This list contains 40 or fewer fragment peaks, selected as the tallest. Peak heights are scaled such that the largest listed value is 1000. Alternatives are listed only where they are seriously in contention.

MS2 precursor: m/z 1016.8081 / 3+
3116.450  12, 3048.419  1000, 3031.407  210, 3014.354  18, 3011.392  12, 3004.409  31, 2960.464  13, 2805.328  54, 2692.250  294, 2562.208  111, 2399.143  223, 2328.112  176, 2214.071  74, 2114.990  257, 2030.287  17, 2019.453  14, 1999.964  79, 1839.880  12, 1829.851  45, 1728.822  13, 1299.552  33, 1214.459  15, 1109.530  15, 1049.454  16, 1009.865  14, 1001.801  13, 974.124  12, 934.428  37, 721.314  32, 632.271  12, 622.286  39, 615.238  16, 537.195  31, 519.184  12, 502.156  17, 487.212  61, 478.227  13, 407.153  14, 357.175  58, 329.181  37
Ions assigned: no assignments
Proposed peptide: unknown
Observed mass: 3047.402 Da

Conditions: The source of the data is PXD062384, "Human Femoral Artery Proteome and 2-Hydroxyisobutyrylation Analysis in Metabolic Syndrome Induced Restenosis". In terms of species, the sample is from Homo sapiens. Protease: trypsin. Acquisition instrument: timsTOF Pro. The peak lists were processed by MaxQuant, which moves fragments of known charge to their 1+ m/z.